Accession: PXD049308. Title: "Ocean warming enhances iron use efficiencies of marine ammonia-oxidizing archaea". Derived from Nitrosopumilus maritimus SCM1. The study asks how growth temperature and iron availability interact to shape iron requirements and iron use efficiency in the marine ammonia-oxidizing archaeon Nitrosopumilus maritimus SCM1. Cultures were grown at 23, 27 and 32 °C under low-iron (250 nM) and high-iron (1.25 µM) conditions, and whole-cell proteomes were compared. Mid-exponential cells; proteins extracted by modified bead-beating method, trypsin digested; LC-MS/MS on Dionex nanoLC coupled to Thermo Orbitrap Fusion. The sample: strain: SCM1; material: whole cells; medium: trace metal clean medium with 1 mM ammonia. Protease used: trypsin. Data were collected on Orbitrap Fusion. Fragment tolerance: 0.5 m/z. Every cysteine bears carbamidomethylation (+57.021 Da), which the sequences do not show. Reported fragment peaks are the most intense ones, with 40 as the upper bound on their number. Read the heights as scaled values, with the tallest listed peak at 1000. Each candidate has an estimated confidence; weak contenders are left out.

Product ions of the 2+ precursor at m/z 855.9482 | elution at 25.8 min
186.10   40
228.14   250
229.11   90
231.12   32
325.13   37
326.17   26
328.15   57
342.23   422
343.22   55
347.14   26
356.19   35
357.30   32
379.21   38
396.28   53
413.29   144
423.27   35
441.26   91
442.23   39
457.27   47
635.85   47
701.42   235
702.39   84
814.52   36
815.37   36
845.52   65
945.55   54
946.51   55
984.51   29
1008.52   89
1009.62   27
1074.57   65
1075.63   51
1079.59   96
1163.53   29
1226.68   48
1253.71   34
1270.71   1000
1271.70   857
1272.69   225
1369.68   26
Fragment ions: 347.14 is y3, 701.42 is y6, 814.52 is y7, 945.55 is y8, 1074.57 is y9, 1270.71 is y11, 635.85 is y11++, 1369.68 is y12, 228.14 is b2, 342.23 is b3, 441.26 is b4, 1253.71 is y11-NH3, 325.13 is b3-NH3, 423.27 is b4-H2O, 413.29 is a4, 1079.59 is a10, 702.39 is y6 13C, 1075.63 is y9 13C, 1271.70 is y11 13C
Shortlist:
1. INNVPVEMIPQETAR (confidence 99%)
PTMs: none
Molecular formula: C73H123N21O24S
Theoretical neutral mass: 1709.8771 Da
Precursor mass error: +2.8 ppm
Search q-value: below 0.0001
Species: Nitrosopumilus maritimus
Precursor neutral mass: 1709.882 Da